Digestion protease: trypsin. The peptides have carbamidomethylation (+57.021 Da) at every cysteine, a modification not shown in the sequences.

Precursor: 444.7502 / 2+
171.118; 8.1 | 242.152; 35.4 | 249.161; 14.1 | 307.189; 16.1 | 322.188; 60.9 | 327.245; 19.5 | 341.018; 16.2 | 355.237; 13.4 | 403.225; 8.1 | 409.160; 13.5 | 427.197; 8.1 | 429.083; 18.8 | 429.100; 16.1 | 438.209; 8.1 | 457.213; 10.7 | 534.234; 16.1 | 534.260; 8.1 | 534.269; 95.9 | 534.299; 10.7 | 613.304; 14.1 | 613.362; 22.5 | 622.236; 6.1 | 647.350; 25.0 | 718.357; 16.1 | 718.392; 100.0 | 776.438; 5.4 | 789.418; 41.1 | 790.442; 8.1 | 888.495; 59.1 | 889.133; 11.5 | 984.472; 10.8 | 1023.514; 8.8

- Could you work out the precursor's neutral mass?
  That works out to 887.486 Da: (m/z − 1.00728) × 2.

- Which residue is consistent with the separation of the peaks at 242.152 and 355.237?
  Observed 113.085, residue mass 113.084, matched to leucine or isoleucine (L/I).

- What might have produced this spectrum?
  VAALPDFR, near certain

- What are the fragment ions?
  242.152 = b(3), 322.188 = y(2), 355.237 = b(4), 534.269 = y(4), 647.350 = y(5), 718.392 = y(6), 789.418 = y(7), 888.495 = parent

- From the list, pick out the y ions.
  y2, y4, y5, y6 and y7.

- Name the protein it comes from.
  Cell cycle control protein 50A (D915_010603, A0A4E0R939), residues 247 to 254.

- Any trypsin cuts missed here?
  The peptide contains none.

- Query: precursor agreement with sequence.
  Against the calculated m/z of 444.7505, the error is -0.7 ppm.